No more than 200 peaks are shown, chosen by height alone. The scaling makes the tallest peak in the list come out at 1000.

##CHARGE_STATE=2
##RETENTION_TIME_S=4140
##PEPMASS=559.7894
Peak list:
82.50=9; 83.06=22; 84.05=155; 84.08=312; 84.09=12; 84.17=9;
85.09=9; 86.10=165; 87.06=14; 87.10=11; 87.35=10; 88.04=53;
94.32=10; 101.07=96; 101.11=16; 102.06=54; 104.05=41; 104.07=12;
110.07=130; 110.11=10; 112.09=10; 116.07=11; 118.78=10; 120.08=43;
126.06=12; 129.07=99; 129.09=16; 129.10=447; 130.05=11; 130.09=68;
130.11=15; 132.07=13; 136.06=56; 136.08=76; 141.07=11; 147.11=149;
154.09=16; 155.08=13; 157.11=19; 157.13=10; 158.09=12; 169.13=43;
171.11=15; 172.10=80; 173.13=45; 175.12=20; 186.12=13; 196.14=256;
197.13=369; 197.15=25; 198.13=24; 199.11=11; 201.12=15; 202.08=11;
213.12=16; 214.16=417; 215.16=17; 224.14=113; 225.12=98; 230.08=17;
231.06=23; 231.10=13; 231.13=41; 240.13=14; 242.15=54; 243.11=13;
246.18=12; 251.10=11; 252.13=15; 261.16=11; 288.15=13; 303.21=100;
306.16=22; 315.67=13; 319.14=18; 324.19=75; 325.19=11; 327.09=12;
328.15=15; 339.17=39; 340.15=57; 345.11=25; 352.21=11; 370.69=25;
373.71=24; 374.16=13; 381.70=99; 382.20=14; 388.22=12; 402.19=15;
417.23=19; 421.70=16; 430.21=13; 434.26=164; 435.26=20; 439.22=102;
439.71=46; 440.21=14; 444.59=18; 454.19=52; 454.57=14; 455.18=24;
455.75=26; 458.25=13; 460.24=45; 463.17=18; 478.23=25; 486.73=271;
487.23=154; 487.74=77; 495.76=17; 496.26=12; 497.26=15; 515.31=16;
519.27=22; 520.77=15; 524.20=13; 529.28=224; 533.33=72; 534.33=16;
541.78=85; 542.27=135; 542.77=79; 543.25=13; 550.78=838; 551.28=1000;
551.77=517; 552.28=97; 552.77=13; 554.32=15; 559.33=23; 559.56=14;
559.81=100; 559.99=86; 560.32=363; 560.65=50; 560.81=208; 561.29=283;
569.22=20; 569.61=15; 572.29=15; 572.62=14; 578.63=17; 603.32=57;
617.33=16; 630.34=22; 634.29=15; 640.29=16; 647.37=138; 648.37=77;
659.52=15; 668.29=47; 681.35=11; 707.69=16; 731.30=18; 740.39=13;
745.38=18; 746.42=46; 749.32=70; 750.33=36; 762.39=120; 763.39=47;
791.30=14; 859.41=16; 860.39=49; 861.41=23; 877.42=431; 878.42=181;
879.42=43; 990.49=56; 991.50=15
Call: QIDDNVMRK, 0.99
Formula: C45H79N15O16S | Organism: Homo sapiens | Stretches of unproven order: Q1-I2
Labelled peaks: y1 147.11, y2 303.21, y3 434.26, y4 533.33, y5 647.37, y5++ 324.19, y6 762.39, y6++ 381.70, y7 877.42, y7++ 439.22, b2 242.15, b8++ 486.73, y1-H2O 129.10, y1-NH3 130.09, y3-NH3 417.23, y4-H2O 515.31, y5-NH3 630.34, y5-NH3++ 315.67, y7-H2O 859.41, y7-NH3 860.39, y7-H2O++ 430.21, b2-H2O 224.14, b2-NH3 225.12, b3-H2O 339.17, b3-NH3 340.15, b4-H2O 454.19, b4-NH3 455.18, b5-NH3 569.22, b6-NH3 668.29, a1 101.07, a2 214.16, p-H2O++ 550.78, p-NH3++ 551.28, internal DN-CO 202.08, internal DN 230.08, internal DD 231.06, internal MR 288.15, internal DDN 345.11, immonium Q-NH3 84.05, immonium K-NH3 84.08, immonium L/I 86.10, immonium N 87.06, immonium D 88.04, immonium K 101.11, immonium M 104.05, immonium R-NH3 112.09, immonium K-NH3 M+1 85.09, immonium L/I M+1 87.10, y1-H2O M+1 130.11, a2 M+1 215.16, y3 M+1 435.26, y7++ M+1 439.71, y7++ M+2 440.21, b8++ M+1 487.23, b8++ M+2 487.74, y4 M+1 534.33, p-NH3++ M+1 551.77, p-NH3++ M+2 552.28, y5 M+1 648.37, y6 M+1 763.39, y7 M+1 878.42

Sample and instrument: This one is from Homo sapiens. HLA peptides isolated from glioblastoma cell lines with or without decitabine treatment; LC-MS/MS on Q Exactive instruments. The spectra were recorded with HCD fragmentation.